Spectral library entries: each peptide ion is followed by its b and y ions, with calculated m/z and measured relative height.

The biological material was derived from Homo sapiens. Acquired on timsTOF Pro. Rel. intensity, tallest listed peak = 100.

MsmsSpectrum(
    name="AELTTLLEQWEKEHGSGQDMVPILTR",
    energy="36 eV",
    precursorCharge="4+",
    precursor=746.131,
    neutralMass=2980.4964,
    masses=[201.087, 276.167, 300.197, 314.171, 389.251, 415.219, 415.252, 502.335, 516.266, 599.388, 629.350, 698.456, 705.862, 742.435, 770.383, 829.496, 834.430, 854.931, 871.477, 883.441, 926.957, 944.523, 955.468, 991.991, 999.536, 1019.497, 1056.021, 1077.011, 1120.542, 1129.603, 1142.531, 1177.084, 1192.065, 1216.635, 1233.626, 1273.657, 1314.658],
    heights=[5, 4, 22, 4, 13, 3, 3, 26, 3, 100, 3, 10, 7, 6, 5, 5, 4, 3, 4, 4, 2, 9, 4, 1, 4, 3, 9, 7, 4, 3, 8, 3, 4, 2, 2, 4, 3],
    annotation=["b2", "y2", "y5(2+)", "b3", "y3", "b4", "y7(2+)", "y4", "b5", "y5", "b6", "y6", "y13(2+)", "b7", "y14(2+)", "y7", "y15(2+)", "b14(2+)", "b8", "b15(2+)", "b16(2+)", "y8", "b17(2+)", "y17(2+)", "b9", "b18(2+)", "y18(2+)", "b19(2+)", "y19(2+)", "y10", "b20(2+)", "y20(2+)", "b21(2+)", "y11", "y21(2+)", "y12", "b11"]
)

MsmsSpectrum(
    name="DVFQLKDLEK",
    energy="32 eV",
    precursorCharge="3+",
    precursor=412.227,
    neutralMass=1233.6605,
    masses=[215.103, 276.155, 389.239, 504.266, 632.361, 745.445, 873.504],
    heights=[100, 29, 45, 58, 34, 40, 7],
    annotation=["b2", "y2", "y3", "y4", "y5", "y6", "y7"]
)

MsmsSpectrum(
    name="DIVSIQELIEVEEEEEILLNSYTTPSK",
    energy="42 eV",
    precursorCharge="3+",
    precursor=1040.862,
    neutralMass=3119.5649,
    masses=[328.187, 331.198, 432.245, 528.303, 656.361, 783.388, 785.404, 897.431, 898.488, 1010.515, 1011.572, 1123.599, 1236.683],
    heights=[62, 93, 100, 49, 46, 31, 49, 17, 49, 62, 22, 46, 24],
    annotation=["b3", "y3", "y4", "b5", "b6", "y7", "b7", "y8", "b8", "y9", "b9", "y10", "y11"]
)

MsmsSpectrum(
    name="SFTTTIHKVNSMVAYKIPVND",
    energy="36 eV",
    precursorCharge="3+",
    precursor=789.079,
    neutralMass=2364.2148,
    masses=[235.108, 444.209, 508.282, 538.251, 557.293, 565.304, 651.335, 674.340, 685.388, 723.874, 725.374, 759.393, 789.421, 840.924, 848.451, 857.951, 914.493, 916.489, 919.488, 961.514, 965.017, 1015.541, 1018.557, 1066.064, 1116.596, 1149.597],
    heights=[71, 78, 89, 52, 16, 54, 13, 65, 45, 42, 56, 48, 100, 54, 41, 43, 36, 28, 36, 46, 45, 26, 38, 36, 44, 31],
    annotation=["b2", "y4", "b9(2+)", "b5", "y5", "b10(2+)", "b6", "b12(2+)", "y6", "b13(2+)", "y13(2+)", "b14(2+)", "y14(2+)", "b15(2+)", "y7", "y15(2+)", "y16(2+)", "b8", "y8", "b17(2+)", "y17(2+)", "y18(2+)", "y9", "y19(2+)", "b20(2+)", "y10"]
)

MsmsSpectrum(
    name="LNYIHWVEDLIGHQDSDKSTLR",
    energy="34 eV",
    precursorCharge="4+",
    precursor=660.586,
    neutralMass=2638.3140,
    masses=[414.214, 476.283, 593.794, 604.378, 622.305, 678.847, 792.902, 806.437, 827.420, 857.424, 921.464, 999.998, 1018.479, 1049.522, 1243.603],
    heights=[6, 45, 60, 60, 100, 42, 49, 26, 21, 47, 40, 62, 32, 43, 13],
    annotation=["b6(2+)", "y4", "y10(2+)", "y5", "y11(2+)", "y12(2+)", "y14(2+)", "y7", "b6", "y15(2+)", "y8", "y17(2+)", "b17(2+)", "y9", "y11"]
)

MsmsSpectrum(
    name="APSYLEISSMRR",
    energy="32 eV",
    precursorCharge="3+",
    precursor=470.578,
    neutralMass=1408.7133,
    masses=[318.666, 331.220, 375.208, 439.729, 462.261, 496.271, 621.319, 636.325, 749.409, 861.435, 878.451, 1241.631],
    heights=[71, 61, 100, 88, 48, 82, 65, 64, 58, 67, 53, 40],
    annotation=["y5(2+)", "y2", "y6(2+)", "y7(2+)", "y3", "y8(2+)", "y10(2+)", "y5", "y6", "b8", "y7", "y10"]
)

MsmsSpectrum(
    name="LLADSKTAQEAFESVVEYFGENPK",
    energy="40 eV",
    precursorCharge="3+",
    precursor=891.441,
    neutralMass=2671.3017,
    masses=[227.175, 244.166, 298.213, 358.208, 413.239, 487.251, 544.273, 564.798, 628.366, 691.341, 702.854, 746.370, 854.404, 909.960, 928.510, 983.447, 1057.552, 1082.515, 1128.589, 1275.658],
    heights=[96, 77, 67, 76, 35, 73, 58, 100, 70, 44, 60, 83, 79, 80, 48, 55, 47, 25, 66, 51],
    annotation=["b2", "y2", "b3", "y3", "b4", "y4", "y5", "b11(2+)", "b6", "y6", "b13(2+)", "b14(2+)", "y7", "b17(2+)", "b9", "y8", "b10", "y9", "b11", "b12"]
)

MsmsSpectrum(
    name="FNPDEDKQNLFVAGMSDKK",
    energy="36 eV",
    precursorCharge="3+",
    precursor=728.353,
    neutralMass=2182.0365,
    masses=[262.119, 275.208, 477.267, 603.241, 665.329, 669.348, 724.346, 733.395, 736.366, 835.434, 897.412, 961.470, 974.421, 982.503, 1088.464, 1095.587, 1337.688],
    heights=[52, 79, 34, 45, 93, 100, 46, 27, 70, 45, 32, 58, 32, 64, 43, 55, 36],
    annotation=["b2", "y2", "y4", "b5", "y6", "y12(2+)", "b12(2+)", "y13(2+)", "y7", "y8", "b16(2+)", "y17(2+)", "b8", "y9", "b9", "y10", "y12"]
)

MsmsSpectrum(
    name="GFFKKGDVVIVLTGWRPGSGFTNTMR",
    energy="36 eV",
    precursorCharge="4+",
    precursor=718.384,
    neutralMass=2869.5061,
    masses=[352.166, 385.187, 440.240, 521.250, 546.316, 595.850, 608.355, 622.298, 665.377, 733.852, 780.404, 784.375, 840.917, 879.472, 890.452, 902.517, 946.994, 978.541, 979.554, 1067.494, 1091.625, 1680.828],
    heights=[45, 45, 31, 32, 49, 100, 50, 38, 66, 54, 30, 41, 76, 50, 68, 59, 73, 56, 25, 33, 30, 5],
    annotation=["b3", "y6(2+)", "b8(2+)", "y4", "b10(2+)", "b11(2+)", "b5", "y5", "b6", "y13(2+)", "b7", "y14(2+)", "y15(2+)", "b8", "y16(2+)", "b16(2+)", "y17(2+)", "b9", "b18(2+)", "y10", "b10", "y15"]
)

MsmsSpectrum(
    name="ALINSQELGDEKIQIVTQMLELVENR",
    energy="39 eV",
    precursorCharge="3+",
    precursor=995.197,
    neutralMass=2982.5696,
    masses=[412.255, 418.204, 499.287, 517.273, 566.295, 616.819, 627.346, 630.357, 666.353, 706.375, 722.895, 756.389, 759.400, 770.404, 786.924, 826.946, 869.473, 872.484, 876.481, 907.514, 926.494, 927.004, 972.035, 991.034, 1003.524, 1041.521, 1056.554, 1058.059, 1113.096, 1114.601, 1131.583, 1177.617, 1179.123, 1232.630, 1234.159, 1243.152, 1283.693, 1286.668, 1331.699, 1411.743],
    heights=[45, 37, 78, 88, 99, 76, 17, 32, 69, 84, 72, 34, 97, 87, 69, 88, 41, 40, 55, 48, 75, 60, 100, 40, 42, 20, 54, 49, 44, 7, 36, 80, 61, 34, 35, 75, 72, 61, 29, 65],
    annotation=["b4", "y3", "b5", "y4", "y9(2+)", "y10(2+)", "b6", "y5", "y11(2+)", "b13(2+)", "y12(2+)", "b7", "y6", "b14(2+)", "y13(2+)", "b15(2+)", "b8", "y7", "b16(2+)", "y15(2+)", "b9", "b17(2+)", "y16(2+)", "b18(2+)", "y8", "b10", "b19(2+)", "y18(2+)", "b20(2+)", "y19(2+)", "y9", "b21(2+)", "y20(2+)", "y10", "b22(2+)", "y21(2+)", "b23(2+)", "y22(2+)", "y11", "b13"]
)

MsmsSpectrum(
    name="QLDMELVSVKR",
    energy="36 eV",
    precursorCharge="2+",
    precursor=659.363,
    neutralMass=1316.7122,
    masses=[402.282, 489.314, 588.383, 701.467, 830.509, 961.550, 1015.513, 1076.577, 1189.661],
    heights=[73, 100, 39, 34, 32, 15, 18, 5, 30],
    annotation=["y3", "y4", "y5", "y6", "y7", "y8", "b9", "y9", "y10"]
)

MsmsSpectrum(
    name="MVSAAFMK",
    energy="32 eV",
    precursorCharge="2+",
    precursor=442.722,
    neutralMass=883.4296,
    masses=[318.148, 425.222, 496.259, 567.296, 654.328, 753.396],
    heights=[86, 56, 54, 100, 94, 62],
    annotation=["b3", "y3", "y4", "y5", "y6", "y7"]
)

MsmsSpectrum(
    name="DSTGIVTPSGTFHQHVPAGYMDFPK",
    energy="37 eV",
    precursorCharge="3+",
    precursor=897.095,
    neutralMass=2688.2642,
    masses=[361.135, 474.219, 506.261, 513.242, 562.776, 573.288, 674.336, 783.371, 837.398, 959.949, 1008.475, 1025.476, 1058.999, 1108.533, 1261.603],
    heights=[69, 55, 29, 73, 100, 46, 17, 16, 63, 35, 41, 66, 64, 86, 25],
    annotation=["b4", "b5", "y4", "y9(2+)", "y10(2+)", "b6", "b7", "b15(2+)", "y14(2+)", "y17(2+)", "y18(2+)", "y9", "y19(2+)", "y20(2+)", "y11"]
)

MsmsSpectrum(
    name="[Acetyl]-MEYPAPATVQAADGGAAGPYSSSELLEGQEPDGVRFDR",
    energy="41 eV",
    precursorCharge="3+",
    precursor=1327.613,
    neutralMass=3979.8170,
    masses=[437.214, 466.164, 563.217, 802.344, 923.950, 1141.040, 1355.123],
    heights=[60, 54, 76, 100, 86, 56, 85],
    annotation=["y3", "b3", "b4", "b7", "y16(2+)", "y20(2+)", "y26(2+)"]
)